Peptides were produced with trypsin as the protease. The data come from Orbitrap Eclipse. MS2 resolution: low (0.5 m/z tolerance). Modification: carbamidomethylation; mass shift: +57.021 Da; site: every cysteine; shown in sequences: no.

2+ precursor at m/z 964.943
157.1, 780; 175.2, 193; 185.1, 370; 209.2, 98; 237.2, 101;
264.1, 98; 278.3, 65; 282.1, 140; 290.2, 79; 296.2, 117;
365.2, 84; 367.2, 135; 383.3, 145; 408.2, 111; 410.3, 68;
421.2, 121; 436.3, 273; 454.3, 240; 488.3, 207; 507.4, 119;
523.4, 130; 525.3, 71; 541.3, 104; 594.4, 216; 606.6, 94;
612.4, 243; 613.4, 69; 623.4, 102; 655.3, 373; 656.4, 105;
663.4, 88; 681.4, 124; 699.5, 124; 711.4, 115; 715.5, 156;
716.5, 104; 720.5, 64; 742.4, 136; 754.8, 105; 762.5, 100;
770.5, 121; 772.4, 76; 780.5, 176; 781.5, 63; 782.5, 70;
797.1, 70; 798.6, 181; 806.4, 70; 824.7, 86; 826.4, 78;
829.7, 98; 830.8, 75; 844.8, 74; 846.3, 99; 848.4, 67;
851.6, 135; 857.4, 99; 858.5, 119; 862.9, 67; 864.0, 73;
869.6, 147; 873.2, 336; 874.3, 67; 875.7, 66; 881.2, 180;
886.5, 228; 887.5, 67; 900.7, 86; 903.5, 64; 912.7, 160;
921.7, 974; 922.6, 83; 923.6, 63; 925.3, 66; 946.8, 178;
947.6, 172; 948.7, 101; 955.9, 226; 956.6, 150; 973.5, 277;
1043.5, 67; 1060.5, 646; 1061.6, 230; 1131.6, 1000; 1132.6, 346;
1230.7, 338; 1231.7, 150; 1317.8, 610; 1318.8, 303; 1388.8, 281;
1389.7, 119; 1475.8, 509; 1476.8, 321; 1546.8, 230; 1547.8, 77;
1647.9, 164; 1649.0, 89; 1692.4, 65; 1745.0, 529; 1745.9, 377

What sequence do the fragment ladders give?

For the precursor at m/z 964.943 in charge state 2+, the neutral mass is 1927.871 Da.

Series: y; read from: C-terminus; start: water plus a proton (19.018):
y1 175.2: +156.2 = R
y2 290.2: +115.0 = D
y3 421.2: +131.0 = M
y5 655.3: +234.1 = a gap that could be A + Y, or F + S, or H + P, or M(+15.99) + S
y6 742.4: +87.1 = S
y8 886.5: +144.1 = a gap that could be G + S
y9 973.5: +87.0 = S
y10 1060.5: +87.0 = S
y11 1131.6: +71.1 = A
y12 1230.7: +99.1 = V
y13 1317.8: +87.1 = S
y14 1388.8: +71.0 = A
y15 1475.8: +87.0 = S
y16 1546.8: +71.0 = A
y17 1647.9: +101.1 = T
y18 1745.0: +97.1 = P
MH+ minus the last y ion: 183.9 = a gap that could be A + L/I, or P + S

b ladder, starting at 1.007 for a proton, read from the N-terminus:
b2 185.1: +184.1 = a gap that could be A + L/I, or P + S
b3 282.1: +97.0 = P
b4 383.3: +101.2 = T
b5 454.3: +71.0 = A
b6 541.3: +87.0 = S
b7 612.4: +71.1 = A
b8 699.5: +87.1 = S
b9 798.6: +99.1 = V
b10 869.6: +71.0 = A

The steps fix [184.1 Da]PTASASVASS[144.1 Da]S[234.1 Da]MDR, where a mass stands for residues that they leave open.

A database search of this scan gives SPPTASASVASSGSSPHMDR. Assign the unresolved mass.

- SP: calculated 184.085, observed 184.1
- GS: calculated 144.053, observed 144.1
- PH: calculated 234.112, observed 234.1
Peptide mass: 1927.869 Da (calculated).

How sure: near certain, 99%
Identified fragments: 157.1 a(2) or y(1)-H2O | 175.2 y(1) | 185.1 b(2) | 264.1 b(3)-H2O | 282.1 b(3) | 290.2 y(2) | 383.3 b(4) | 421.2 y(3) | 436.3 b(5)-H2O | 454.3 b(5) | 523.4 b(6)-H2O | 541.3 b(6) | 594.4 b(7)-H2O | 612.4 b(7) | 613.4 b(7) iso1 | 655.3 y(5) | 656.4 y(5) iso1 | 681.4 b(8)-H2O | 699.5 b(8) | 742.4 y(6) | 770.5 a(9) | 780.5 b(9)-H2O | 798.6 b(9) | 824.7 y(17)++ | 851.6 b(10)-H2O | 864.0 y(18)-H2O++ | 869.6 b(10) | 873.2 y(18)++ | 886.5 y(8) | 887.5 y(8) iso1 | 912.7 y(19)-H2O++ | 921.7 y(19)++ | 955.9 precursor-H2O++ | 973.5 y(9) | 1060.5 y(10) | 1061.6 y(10) iso1 | 1131.6 y(11) | 1132.6 y(11) iso1 | 1230.7 y(12) | 1231.7 y(12) iso1 | 1317.8 y(13) | 1318.8 y(13) iso1 | 1388.8 y(14) | 1389.7 y(14) iso1 | 1475.8 y(15) | 1476.8 y(15) iso1 | 1546.8 y(16) | 1547.8 y(16) iso1 | 1647.9 y(17) | 1649.0 y(17) iso1 | 1745.0 y(18) | 1745.9 y(18) iso1